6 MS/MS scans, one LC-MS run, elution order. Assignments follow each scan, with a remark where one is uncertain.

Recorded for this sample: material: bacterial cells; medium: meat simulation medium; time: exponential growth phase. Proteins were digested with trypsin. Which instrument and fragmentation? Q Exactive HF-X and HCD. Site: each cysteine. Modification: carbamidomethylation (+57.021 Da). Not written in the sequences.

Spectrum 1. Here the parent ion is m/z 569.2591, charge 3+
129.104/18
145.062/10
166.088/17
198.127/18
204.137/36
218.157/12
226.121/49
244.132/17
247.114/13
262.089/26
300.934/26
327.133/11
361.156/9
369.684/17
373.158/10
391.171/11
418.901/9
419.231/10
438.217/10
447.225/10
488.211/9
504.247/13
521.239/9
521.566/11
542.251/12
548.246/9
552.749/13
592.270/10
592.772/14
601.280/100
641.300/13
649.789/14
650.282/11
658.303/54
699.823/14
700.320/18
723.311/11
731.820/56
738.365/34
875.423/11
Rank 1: GSVM[+15.9949]NPNDHPHGGGEGK
Estimated probability: 0.99
Modifications: oxidation on M4 | Chemical formula: C68H104N24O26S | Explained intensity: 83% | Stretches of unproven order: G1-S2, N7-D8, G13-E15, G16-K17
Marked peaks:
129.104 → y1-H2O
145.062 → b2
204.137 → y2
226.121 → b3-H2O
244.132 → b3
247.114 → internal VM[+15.9949]
262.089 → internal M[+15.9949]N
327.133 → internal PND
361.156 → internal VM[+15.9949]N
369.684 → y8(2+)
373.158 → b4-H2O
391.171 → b4
438.217 → y9(2+)
447.225 → y5
504.247 → y6
521.239 → y15(3+)
552.749 → y11(2+)
592.270 → y12-H2O(2+)
592.772 → y12-NH3(2+)
601.280 → y12(2+)
641.300 → y7
649.789 → y13-NH3(2+)
650.282 → b13-NH3(2+)
658.303 → y13(2+)
699.823 → y14-CH4SO(2+)
700.320 → y14-CH4SO(2+) 13C
723.311 → y14-NH3(2+)
731.820 → y14(2+)
738.365 → y8
875.423 → y9

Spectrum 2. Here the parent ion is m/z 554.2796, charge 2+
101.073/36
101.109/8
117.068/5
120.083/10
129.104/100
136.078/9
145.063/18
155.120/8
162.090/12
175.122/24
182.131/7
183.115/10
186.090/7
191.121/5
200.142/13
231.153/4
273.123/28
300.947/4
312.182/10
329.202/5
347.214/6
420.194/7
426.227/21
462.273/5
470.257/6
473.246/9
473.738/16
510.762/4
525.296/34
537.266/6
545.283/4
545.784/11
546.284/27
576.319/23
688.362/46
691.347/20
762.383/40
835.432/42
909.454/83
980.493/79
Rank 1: SGQFYVNHR
Estimated probability: 0.99
Modifications: none | Chemical formula: C49H70N16O14 | Explained intensity: 38% | Source protein: Small ribosomal subunit protein uS2 (rpsB, A0A1D2K665) | Organism: Brochothrix thermosphacta | Stretches of unproven order: none
Marked peaks:
101.073 → immonium Q
117.068 → a2
120.083 → immonium F
136.078 → immonium Y
145.063 → b2
175.122 → y1
273.123 → b3
312.182 → y2
420.194 → b4
426.227 → y3
473.738 → y7-NH3(2+)
510.762 → y8(2+)
525.296 → y4
688.362 → y5
835.432 → y6
Another precursor seems to contribute: KAFADNSSLR (2+, m/z 554.80): b2 200.142, b3 347.214, y4 462.273, y5 576.319, y6 691.347, y7 762.383, y8 909.454, y9 980.493

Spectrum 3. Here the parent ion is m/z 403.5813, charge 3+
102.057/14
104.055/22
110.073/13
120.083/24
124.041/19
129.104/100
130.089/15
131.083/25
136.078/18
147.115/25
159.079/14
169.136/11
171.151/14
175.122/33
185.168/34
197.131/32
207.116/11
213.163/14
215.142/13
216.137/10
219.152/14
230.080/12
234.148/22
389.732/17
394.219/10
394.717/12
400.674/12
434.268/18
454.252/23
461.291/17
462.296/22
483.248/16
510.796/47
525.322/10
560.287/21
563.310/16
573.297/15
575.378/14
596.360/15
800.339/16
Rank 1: SKLNGLAHQIK
Estimated probability: 0.90
Modifications: none | Chemical formula: C53H93N17O15 | Explained intensity: 13% | Source protein: ATP synthase subunit delta (atpH, A0A1D2JXZ1) | Organism: Brochothrix thermosphacta | Stretches of unproven order: S1-K2, L3-L6, H8-I10
Marked peaks:
110.073 → immonium H
130.089 → y1-NH3
147.115 → y1
216.137 → b2
483.248 → b5-NH3
525.322 → y4
596.360 → y5

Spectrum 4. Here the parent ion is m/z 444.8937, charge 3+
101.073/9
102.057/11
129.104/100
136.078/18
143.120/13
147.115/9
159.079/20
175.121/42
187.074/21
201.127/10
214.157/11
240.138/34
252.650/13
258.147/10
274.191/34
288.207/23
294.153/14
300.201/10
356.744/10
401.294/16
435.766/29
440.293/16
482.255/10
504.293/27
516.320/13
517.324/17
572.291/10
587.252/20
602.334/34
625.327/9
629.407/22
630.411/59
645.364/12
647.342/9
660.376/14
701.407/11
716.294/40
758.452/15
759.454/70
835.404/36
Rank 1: REEGDELPIM[+15.9949]K
Estimated probability: 0.90
Modifications: oxidation on M10 | Chemical formula: C55H93N15O21S | Explained intensity: 28% | Source protein: Fe-S cluster assembly ATPase SufC (sufC, A0A291KH10) | Organism: Brochothrix thermosphacta | Stretches of unproven order: R1-D5, P8-I9
Marked peaks:
102.057 → immonium E
129.104 → y1-H2O
147.115 → y1
252.650 → y4(2+)
294.153 → y2
440.293 → y4-CH4SO
504.293 → y4
587.252 → b5
716.294 → b6

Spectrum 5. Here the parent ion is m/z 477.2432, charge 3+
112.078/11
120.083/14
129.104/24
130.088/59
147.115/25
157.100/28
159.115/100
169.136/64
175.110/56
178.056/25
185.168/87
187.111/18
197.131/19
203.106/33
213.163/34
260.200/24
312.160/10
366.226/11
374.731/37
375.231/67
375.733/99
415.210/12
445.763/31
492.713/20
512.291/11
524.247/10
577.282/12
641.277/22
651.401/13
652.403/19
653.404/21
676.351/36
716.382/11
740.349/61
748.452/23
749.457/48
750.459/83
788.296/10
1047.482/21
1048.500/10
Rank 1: SVPVDTDGFHDLK
Estimated probability: 0.99
Modifications: none | Chemical formula: C63H96N16O22 | Explained intensity: 31% | Source protein: Histidinol-phosphate aminotransferase (hisC, A0A2X0QL43) | Organism: Brochothrix thermosphacta | Stretches of unproven order: S1-V2, P3-V4, D5-D7, G8-F9
Marked peaks:
120.083 → immonium F
129.104 → y1-H2O
130.088 → y1-NH3
147.115 → y1
159.115 → a2
187.111 → b2
260.200 → y2
312.160 → internal PVD
375.231 → y3
415.210 → y11(3+)
512.291 → y4
524.247 → y9(2+)
716.382 → y6
1047.482 → y9

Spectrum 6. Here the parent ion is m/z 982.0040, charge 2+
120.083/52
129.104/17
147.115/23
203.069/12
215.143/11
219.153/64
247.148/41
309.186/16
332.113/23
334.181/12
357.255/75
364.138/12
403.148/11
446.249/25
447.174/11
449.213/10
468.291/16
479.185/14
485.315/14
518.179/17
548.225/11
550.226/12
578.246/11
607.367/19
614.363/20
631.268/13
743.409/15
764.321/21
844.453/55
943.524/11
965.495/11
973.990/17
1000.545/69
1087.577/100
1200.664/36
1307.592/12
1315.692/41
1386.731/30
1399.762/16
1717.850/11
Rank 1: AFDNEKVDFVWNHTIK
Estimated probability: 0.60
Close rivals: another sequence or form, 0.40
Marked peaks:
120.083 → immonium F
147.115 → y1
1386.731 → y11